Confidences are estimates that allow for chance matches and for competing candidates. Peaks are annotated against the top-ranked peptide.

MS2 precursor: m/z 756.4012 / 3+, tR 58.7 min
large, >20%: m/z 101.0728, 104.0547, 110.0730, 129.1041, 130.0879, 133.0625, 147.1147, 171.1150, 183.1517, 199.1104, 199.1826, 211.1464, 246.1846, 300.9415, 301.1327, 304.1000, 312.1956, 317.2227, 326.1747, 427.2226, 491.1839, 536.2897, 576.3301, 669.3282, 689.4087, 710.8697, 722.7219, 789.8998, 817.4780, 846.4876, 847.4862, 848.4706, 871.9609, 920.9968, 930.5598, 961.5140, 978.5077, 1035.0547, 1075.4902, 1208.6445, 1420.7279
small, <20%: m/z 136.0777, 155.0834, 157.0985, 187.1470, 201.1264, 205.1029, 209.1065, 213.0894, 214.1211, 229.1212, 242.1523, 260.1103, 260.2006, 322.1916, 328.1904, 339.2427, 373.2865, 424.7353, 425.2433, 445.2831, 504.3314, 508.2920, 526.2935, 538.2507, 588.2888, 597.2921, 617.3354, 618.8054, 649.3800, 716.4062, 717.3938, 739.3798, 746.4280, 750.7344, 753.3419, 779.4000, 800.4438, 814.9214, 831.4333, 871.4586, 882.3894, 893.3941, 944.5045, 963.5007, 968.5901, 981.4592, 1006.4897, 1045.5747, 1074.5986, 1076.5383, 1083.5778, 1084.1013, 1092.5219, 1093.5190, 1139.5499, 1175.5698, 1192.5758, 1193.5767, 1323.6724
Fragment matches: y1 = 147.1147, y2 = 246.1846, y3 = 317.2227, y4 = 445.2831, y5 = 576.3301, y6 = 689.4087, y7 = 817.4780, y8 = 930.5598, y9 = 1045.5747, y10 = 1208.6445, y11 = 1323.6724, y12 = 1420.7279, y12(2+) = 710.8697, y13(2+) = 779.4000, y14(2+) = 814.9214, y15(2+) = 871.4586, y16(2+) = 920.9968, y17(2+) = 978.5077, y18(2+) = 1035.0547, y19(2+) = 1083.5778, y19(3+) = 722.7219, b2 = 199.1104, b3 = 312.1956, b4 = 427.2226, b5 = 526.2935, b8 = 847.4862, b12(2+) = 669.3282, b14(2+) = 789.8998, y1-H2O = 129.1041, y1-NH3 = 130.0879, y7-NH3 = 800.4438, a2 = 171.1150, p-NH3(3+) = 750.7344, PL-CO internal = 183.1517, LD-CO internal = 201.1264, AH internal = 209.1065, PL internal = 211.1464, PD internal = 213.0894, LD internal = 229.1212, IQ internal = 242.1523, MQ internal = 260.1103, IAH internal = 322.1916, PLD internal = 326.1747, LDV internal = 328.1904, PLDV internal = 425.2433, PDYD internal = 491.1839, Q immonium = 101.0728, M immonium = 104.0547, H immonium = 110.0730, Y immonium = 136.0777, y15(2+) M+1 = 871.9609
Suggested sequence: TPLDVIAHPDYDIQLMQAVK
Confidence: 90%
Mods: none; Formula: C102H163N25O31S; Calculated monoisotopic mass: 2266.1668 Da; Error: +6.6 ppm; Bond coverage: 19 of 19; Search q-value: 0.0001; Neutral mass: 2266.182 Da; Order not shown by the fragments: none

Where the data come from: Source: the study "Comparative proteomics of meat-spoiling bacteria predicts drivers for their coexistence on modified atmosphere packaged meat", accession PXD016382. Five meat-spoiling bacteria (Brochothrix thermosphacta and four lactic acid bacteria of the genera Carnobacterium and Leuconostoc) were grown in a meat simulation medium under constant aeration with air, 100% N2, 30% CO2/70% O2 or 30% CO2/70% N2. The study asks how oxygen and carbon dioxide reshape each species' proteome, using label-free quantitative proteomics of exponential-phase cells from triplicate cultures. Recorded for this sample: material: bacterial cells; medium: meat simulation medium; time: exponential growth phase. Digestion enzyme: trypsin. Instrument = Q Exactive HF-X; fragmentation = HCD.